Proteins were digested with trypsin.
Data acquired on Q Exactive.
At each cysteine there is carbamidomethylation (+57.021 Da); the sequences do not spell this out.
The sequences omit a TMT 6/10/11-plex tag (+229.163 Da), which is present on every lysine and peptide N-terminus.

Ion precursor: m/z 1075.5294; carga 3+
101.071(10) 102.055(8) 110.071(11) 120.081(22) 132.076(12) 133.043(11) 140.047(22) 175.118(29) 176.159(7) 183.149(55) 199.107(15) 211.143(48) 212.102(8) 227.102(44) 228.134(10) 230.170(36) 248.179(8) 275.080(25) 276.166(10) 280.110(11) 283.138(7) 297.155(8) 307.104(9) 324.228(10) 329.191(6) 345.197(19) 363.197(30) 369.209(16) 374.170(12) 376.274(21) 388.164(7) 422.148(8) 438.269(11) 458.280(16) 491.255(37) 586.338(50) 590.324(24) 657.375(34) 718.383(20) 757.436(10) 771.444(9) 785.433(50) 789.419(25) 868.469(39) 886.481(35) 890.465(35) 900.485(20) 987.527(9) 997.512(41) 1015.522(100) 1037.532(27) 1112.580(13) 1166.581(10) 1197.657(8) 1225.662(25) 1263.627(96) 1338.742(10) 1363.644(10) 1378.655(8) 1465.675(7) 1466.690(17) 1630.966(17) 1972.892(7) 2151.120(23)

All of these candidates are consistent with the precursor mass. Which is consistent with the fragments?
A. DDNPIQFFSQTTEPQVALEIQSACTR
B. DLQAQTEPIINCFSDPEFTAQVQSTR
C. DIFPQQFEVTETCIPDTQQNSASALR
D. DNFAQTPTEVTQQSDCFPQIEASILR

DLQAQTEPIINCFSDPEFTAQVQSTR, labeled B. For the b and y ions, the match counts are 3 for A, 23 for B, 4 for C and 2 for D.

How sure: high, 99%
Fragment annotation: imm(Q) (101.071); imm(E) (102.055); imm(F) (120.081); imm(C(cam)) (133.043); y1 (175.118); internal-PI-CO (183.149); internal-EP-CO (199.107); internal-PI (211.143); internal-EP (227.102); internal-IN (228.134); whole tag (230.170); internal-NC (275.080); y2 (276.166); internal-PII (324.228); b1 (345.197); y3 (363.197); internal-PEF (374.170); internal-INC (388.164); internal-NCF (422.148); internal-PIIN (438.269); b2 (458.280); y4 (491.255); b3 (586.338); y5 (590.324); b4 (657.375); y6 (718.383); a5 (757.436); b5 (785.433); y7 (789.419); b6-H2O (868.469); b6 (886.481); y8 (890.465); a7 (987.527); b7-H2O (997.512); b7 (1015.522); y9 (1037.532); b8 (1112.580); y10 (1166.581); a9 (1197.657); b9 (1225.662); y11 (1263.627); b10 (1338.742); y12 (1378.655); y13 (1465.675)